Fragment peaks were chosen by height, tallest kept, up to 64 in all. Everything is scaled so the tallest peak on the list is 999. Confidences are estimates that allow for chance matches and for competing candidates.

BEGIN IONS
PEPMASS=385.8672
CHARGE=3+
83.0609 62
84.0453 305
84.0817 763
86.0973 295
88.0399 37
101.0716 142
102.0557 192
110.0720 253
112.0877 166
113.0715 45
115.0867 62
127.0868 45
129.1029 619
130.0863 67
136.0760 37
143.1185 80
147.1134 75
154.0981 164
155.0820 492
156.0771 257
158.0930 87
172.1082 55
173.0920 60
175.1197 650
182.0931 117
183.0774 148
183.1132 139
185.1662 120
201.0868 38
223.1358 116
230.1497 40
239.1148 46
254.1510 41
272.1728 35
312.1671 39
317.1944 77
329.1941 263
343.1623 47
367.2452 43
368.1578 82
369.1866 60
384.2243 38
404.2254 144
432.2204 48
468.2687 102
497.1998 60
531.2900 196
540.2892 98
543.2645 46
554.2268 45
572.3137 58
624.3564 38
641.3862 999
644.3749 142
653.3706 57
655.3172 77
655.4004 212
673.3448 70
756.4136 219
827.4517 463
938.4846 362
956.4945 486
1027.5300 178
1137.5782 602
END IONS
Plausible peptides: {"QAEADGVRPGR": "almost certain"}
Modifications: none | Molecular formula: C46H78N18O17 | Monoisotopic mass: 1154.5792 Da | Share of listed intensity explained: 46% | Bonds covered: 7 of 10 | Protein match: DUF3071 domain-containing protein (SRIMR7_09955, A0ABY3YYT3) | Position in protein: 323-333 | Organism: Streptomyces rimosus
Annotated peaks:
| m/z | ion |
|---|---|
| 175.1197 | y1 |
| 329.1941 | y3 |
| 641.3862 | y6 |
| 756.4136 | y7 |
| 827.4517 | y8 |
| 956.4945 | y9 |
| 1027.5300 | y10 |
| 158.0930 | y1-NH3 |
| 312.1671 | y3-NH3 |
| 468.2687 | y4-NH3 |
| 624.3564 | y6-NH3 |
| 938.4846 | y9-H2O |
| 182.0931 | b2-H2O |
| 183.0774 | b2-NH3 |
| 497.1998 | b5-H2O |
| 554.2268 | b6-H2O |
| 101.0716 | a1 |
| 172.1082 | a2 |
| 343.1623 | int(ADGV) |
| 84.0453 | imm. E-H2O |
| 88.0399 | imm. D |
| 102.0557 | imm. E |
| 112.0877 | imm. R-NH3 |

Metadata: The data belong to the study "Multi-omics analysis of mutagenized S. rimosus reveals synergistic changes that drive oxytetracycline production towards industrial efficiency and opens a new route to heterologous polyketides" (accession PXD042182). The sample material stems from Streptomyces rimosus subsp. rimosus. Experimental condition: material: cells. Peptides were generated by digestion with trypsin. MS instrument: Q Exactive HF. These are deconvoluted peaks, so an ion of higher charge, the precursor included, can appear at its 1+ m/z.